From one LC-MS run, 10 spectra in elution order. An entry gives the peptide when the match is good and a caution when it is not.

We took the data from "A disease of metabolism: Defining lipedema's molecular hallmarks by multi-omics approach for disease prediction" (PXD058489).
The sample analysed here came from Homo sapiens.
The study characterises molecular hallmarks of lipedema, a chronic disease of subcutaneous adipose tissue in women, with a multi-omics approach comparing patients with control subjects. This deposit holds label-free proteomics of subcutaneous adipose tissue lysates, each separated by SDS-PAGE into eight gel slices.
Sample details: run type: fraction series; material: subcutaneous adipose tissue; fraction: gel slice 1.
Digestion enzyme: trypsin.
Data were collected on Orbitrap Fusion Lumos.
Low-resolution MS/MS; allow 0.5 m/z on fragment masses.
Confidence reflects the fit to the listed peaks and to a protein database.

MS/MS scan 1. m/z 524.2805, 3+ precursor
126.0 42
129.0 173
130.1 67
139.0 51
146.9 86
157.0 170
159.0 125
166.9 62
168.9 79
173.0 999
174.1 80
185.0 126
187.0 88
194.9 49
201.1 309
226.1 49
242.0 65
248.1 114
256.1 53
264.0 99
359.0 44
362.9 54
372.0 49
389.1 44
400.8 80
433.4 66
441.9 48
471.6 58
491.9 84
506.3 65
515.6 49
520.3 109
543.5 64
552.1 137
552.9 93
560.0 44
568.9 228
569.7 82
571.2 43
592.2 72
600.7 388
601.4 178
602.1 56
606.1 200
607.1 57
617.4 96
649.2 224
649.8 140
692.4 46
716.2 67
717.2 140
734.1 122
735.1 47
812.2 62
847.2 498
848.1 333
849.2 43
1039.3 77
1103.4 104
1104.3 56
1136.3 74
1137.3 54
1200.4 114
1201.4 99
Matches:
1. VSSPPPTIM[Oxidation]QQNKK, 0.90
Mods: oxidation on M9 | Precursor mass error: +0.8 ppm | Cleavages seen: 6 of 13
Annotation:
146.9,y1
389.1,y3
1103.4,y9
552.1,y9++
1200.4,y10
600.7,y10++
649.8,y11++
187.0,b2
129.0,y1-H2O
256.1,b3-H2O
159.0,a2
1104.3,y9 M+1
1201.4,y10 M+1

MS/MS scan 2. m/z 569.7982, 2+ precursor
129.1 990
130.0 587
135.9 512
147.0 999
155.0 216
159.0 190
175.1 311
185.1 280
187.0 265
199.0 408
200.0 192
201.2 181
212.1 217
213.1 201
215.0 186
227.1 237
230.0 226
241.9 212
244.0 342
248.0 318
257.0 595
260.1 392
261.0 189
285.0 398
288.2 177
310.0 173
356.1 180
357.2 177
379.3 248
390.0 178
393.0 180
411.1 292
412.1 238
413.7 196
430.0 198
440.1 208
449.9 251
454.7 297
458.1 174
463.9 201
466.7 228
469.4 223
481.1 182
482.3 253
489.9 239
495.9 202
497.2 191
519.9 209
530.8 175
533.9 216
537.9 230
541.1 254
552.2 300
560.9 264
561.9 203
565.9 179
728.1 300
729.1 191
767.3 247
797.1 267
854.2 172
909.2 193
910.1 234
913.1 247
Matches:
1. HFSATLAYTK, 0.99
Mods: none | Precursor mass error: -0.0 ppm | Cleavages seen: 6 of 9
Annotation:
147.0,y1
248.0,y2
411.1,y3
482.3,y4
767.3,y7
854.2,y8
285.0,b2
728.1,b7
129.1,y1-H2O
257.0,a2
560.9,precursor-H2O++
135.9,Imm-Y

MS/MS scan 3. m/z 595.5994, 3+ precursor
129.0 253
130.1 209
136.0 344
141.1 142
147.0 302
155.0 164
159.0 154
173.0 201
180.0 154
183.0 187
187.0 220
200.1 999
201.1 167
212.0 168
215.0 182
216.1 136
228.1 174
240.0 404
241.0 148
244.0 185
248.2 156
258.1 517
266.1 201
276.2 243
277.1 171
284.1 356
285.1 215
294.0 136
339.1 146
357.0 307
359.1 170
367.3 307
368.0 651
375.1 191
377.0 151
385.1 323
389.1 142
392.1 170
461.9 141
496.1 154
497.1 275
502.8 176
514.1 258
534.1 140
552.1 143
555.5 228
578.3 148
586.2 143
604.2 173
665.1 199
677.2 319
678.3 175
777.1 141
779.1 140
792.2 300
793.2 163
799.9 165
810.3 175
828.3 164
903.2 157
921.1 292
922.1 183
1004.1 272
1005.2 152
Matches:
1. NLM[Oxidation]QTLM[Oxidation]EDYETHK, 0.99
Mods: oxidation on M3 and oxidation on M7 | Precursor mass error: +0.4 ppm | Cleavages seen: 9 of 13
Annotation:
147.0,y1
284.1,y2
385.1,y3
514.1,y4
677.2,y5
339.1,y5++
792.2,y6
779.1,y12++
228.1,b2
375.1,b3
604.2,b5
368.0,y3-NH3
496.1,y4-H2O
586.2,b5-H2O
200.1,a2
357.0,y8+++ or b3-H2O
497.1,b8++ or y4-NH3
136.0,Imm-Y
678.3,y5 M+1
793.2,y6 M+1

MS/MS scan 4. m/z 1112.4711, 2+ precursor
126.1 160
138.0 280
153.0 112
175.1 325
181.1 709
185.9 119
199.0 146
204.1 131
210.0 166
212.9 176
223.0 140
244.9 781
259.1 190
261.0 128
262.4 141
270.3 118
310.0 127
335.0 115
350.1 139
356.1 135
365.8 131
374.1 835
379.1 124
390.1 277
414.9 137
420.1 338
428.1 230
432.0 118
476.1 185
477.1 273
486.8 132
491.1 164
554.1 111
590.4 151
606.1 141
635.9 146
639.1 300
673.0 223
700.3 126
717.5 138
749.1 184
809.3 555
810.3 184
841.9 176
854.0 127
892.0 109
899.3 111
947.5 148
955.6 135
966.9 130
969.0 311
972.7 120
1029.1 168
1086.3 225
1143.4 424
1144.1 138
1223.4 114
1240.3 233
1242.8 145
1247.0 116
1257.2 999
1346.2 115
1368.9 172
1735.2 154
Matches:
1. SYPM[Oxidation]EPM[Oxidation]VNGGGYPYESASR, 0.90
Mods: oxidation on M4 and oxidation on M7 | Precursor mass error: +1.2 ppm | Cleavages seen: 7 of 19
Annotation:
175.1,y1
420.1,y4
809.3,y7
1029.1,y9
1086.3,y10
1143.4,y11
1257.2,y12
477.1,b4-H2O
606.1,b5-H2O
223.0,a2
810.3,y7 M+1

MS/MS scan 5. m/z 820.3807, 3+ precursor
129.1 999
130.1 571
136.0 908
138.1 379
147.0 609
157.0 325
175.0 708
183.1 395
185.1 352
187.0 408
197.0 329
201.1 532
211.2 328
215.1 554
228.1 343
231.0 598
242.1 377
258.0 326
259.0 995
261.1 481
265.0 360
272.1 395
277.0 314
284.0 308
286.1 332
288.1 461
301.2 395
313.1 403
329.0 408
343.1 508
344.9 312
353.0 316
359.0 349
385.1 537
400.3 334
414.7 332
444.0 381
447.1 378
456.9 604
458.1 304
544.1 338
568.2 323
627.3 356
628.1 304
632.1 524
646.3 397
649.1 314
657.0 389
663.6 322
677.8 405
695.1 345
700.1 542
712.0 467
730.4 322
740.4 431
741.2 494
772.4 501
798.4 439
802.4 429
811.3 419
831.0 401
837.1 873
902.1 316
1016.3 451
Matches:
1. EEITKDAEGLDEIDHAEM[Oxidation]ELR, 0.90
Mods: oxidation on M18 | Precursor mass error: +1.3 ppm | Cleavages seen: 7 of 20
Annotation:
175.0,y1
288.1,y2
1016.3,y8
772.4,y13++
837.1,y14++
259.0,b2
544.1,b10++
231.0,a2

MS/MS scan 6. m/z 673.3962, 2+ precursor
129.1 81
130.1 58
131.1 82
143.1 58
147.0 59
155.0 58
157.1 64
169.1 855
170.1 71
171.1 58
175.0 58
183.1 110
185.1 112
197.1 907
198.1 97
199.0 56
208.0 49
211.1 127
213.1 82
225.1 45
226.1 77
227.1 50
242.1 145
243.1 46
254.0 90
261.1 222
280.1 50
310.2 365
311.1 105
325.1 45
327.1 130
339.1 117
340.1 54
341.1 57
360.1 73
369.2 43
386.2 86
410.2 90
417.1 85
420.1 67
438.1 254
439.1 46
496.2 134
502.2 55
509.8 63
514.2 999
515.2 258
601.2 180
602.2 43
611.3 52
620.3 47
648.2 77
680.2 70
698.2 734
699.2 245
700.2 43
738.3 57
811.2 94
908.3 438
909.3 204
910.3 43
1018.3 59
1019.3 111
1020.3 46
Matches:
1. VLPKLFESREK, 0.90
Mods: none | Precursor mass error: +1.0 ppm | Cleavages seen: 5 of 10
Annotation:
147.0,y1
648.2,y5
908.3,y7
213.1,b2
310.2,b3
438.1,b4
698.2,b6
129.1,y1-H2O
502.2,y4-NH3
1018.3,y8-H2O
1019.3,y8-NH3
420.1,b4-H2O
680.2,b6-H2O
185.1,a2
410.2,a4
439.1,b4 M+1
699.2,b6 M+1
909.3,y7 M+1
1020.3,y8-NH3 M+1

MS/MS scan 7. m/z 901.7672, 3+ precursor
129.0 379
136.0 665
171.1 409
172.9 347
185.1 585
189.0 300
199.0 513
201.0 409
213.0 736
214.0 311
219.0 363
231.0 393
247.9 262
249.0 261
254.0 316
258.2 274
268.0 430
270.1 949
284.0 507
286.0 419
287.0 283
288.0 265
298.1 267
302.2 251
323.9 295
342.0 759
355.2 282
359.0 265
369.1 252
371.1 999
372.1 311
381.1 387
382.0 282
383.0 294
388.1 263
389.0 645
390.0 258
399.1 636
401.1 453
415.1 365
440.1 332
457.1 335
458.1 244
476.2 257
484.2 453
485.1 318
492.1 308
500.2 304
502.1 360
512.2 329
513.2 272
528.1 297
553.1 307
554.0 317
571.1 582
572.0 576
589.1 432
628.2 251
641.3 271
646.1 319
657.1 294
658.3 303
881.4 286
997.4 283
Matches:
1. TPSLLEQEVKPSTELEYLGPDEND, 0.90
Mods: none | Precursor mass error: -0.5 ppm | Cleavages seen: 10 of 23
Annotation:
247.9,y2
492.1,y4
589.1,y5
646.1,y6
199.0,b2
286.0,b3
399.1,b4
512.2,b5
641.3,b6
997.4,b9
359.0,y3-H2O
628.2,y6-H2O
881.4,b8-NH3
171.1,a2
258.2,a3
136.0,Imm-Y

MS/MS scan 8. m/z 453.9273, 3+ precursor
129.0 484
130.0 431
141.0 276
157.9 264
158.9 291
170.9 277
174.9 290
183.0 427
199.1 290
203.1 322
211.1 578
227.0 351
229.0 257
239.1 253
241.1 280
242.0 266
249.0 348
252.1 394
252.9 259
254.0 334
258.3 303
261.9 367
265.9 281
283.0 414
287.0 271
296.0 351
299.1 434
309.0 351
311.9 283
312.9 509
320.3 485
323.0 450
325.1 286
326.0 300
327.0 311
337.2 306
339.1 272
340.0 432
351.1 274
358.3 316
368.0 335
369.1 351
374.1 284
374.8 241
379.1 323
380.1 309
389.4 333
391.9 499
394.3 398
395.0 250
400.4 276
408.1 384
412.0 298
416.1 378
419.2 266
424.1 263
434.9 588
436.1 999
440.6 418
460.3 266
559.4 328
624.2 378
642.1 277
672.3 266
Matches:
1. SGGLPLVLSM[Oxidation]LTR, 0.90
Mods: oxidation on M10 | Precursor mass error: +0.7 ppm | Cleavages seen: 2 of 12
Annotation:
389.4,y3
312.9,b7++
369.1,y6++ or b8++

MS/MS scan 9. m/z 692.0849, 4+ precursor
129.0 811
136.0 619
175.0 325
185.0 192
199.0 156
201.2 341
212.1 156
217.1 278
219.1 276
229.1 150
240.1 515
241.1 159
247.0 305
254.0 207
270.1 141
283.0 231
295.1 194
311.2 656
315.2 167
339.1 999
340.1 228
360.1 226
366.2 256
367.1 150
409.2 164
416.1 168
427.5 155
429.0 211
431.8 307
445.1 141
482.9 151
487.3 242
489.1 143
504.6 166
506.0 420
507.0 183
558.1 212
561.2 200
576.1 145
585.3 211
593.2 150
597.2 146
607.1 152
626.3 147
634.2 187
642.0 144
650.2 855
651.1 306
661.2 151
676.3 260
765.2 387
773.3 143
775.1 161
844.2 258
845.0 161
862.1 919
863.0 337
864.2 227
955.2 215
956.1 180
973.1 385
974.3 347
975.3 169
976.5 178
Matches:
1. YFKPGM[Oxidation]PFDLMVFVTNPDGSPAYR, 0.55
2. YFKPGMPFDLM[Oxidation]VFVTNPDGSPAYR, 0.35
Localization is not certain.
Annotation under the best match:
175.0,y1
409.2,y3
506.0,y4
650.2,y6
765.2,y7
862.1,y8
431.8,y8++
976.5,y9
311.2,b2
283.0,a2
489.1,y4-NH3 or y9++
576.1,b5-NH3 or y5-NH3
593.2,y5 or b5
136.0,Imm-Y
507.0,y4 M+1
651.1,y6 M+1
863.0,y8 M+1

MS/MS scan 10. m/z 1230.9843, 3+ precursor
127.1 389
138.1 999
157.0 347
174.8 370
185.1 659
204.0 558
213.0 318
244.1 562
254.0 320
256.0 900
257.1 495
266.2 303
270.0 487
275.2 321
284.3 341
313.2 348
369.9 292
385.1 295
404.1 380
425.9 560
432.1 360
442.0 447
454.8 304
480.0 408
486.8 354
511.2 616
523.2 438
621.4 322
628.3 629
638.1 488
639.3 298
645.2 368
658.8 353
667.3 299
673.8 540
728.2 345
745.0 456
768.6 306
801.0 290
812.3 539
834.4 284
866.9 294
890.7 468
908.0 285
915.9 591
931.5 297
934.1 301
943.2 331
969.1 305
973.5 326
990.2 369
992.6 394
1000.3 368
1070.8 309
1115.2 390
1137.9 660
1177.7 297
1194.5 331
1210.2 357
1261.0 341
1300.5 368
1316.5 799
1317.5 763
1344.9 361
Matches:
1. ALALLGVLPDGDSSLEDQALPVTVPTGASEEQLEKK, 0.90
Mods: none | Precursor mass error: +1.6 ppm | Cleavages seen: 7 of 35
Annotation:
275.2,y2
404.1,y3
645.2,y5
1316.5,y12
185.1,b2
256.0,b3
834.4,b17++
157.0,a2
990.2,y8 or b20++
1070.8,y20++ or y31+++
1317.5,y12 M+1